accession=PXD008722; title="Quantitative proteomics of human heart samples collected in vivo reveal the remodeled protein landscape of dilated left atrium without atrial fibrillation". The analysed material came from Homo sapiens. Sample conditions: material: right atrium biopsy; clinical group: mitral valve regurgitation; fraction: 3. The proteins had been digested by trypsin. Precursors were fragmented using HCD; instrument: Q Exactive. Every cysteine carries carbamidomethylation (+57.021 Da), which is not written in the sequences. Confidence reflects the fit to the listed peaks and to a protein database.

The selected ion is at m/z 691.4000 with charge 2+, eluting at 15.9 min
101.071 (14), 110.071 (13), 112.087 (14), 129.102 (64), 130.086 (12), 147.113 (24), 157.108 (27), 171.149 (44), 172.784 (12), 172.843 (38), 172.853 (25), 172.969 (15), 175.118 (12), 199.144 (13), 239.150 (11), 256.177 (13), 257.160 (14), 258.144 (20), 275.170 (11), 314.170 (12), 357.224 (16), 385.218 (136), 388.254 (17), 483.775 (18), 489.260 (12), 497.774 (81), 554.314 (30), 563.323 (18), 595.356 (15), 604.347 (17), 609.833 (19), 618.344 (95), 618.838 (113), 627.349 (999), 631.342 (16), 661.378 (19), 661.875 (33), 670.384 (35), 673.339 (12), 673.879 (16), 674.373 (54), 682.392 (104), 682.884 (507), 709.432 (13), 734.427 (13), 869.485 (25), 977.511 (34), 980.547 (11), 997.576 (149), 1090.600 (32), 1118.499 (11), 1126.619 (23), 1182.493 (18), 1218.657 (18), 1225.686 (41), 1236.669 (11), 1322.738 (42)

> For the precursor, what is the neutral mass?
From (m/z − 1.00728) × 2 we get 1380.785 Da.

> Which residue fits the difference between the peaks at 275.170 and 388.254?
Observed difference: 113.084. Matching residue: leucine or isoleucine (L/I). Residue mass: 113.084.

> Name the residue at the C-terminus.
Lysine, symbol K.

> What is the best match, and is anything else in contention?
RVEPLRNELQK
ID confidence: firm, 99%

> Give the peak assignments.
Q immonium 101.071, R-17 immonium 112.087, y1-18 129.102, y1-17 130.086, y1 147.113, b2-17 239.150, b2 256.177, y2-18 257.160, y2-17 258.144, y2 275.170, a3 357.224, b3 385.218, y3 388.254, b8-17^2+ 489.260, b8^2+ 497.774, b9^2+ 554.314, b5 595.356, y10-18^2+ 604.347, b10-17^2+ 609.833, b10^2+ 618.344, y5 631.342, p-18^2+ 682.392, p-17^2+ 682.884, b6-17 734.427, b8-17 977.511, y8-17 980.547, y8 997.576, b9-17 1090.600, y9 1126.619, b10-17 1218.657, y10 1225.686

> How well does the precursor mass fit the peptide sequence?
Since the calculated m/z is 691.3991, the error works out to +1.2 ppm.

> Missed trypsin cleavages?
Yes, 2; the enzyme did not cut after R1 and R6.

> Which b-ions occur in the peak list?
b2, b3, b5, b8, b9 and b10.

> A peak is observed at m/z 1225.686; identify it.
m/z 1225.686 represents y10, namely the last 10 residues (VEPLRNELQK), charge 1+.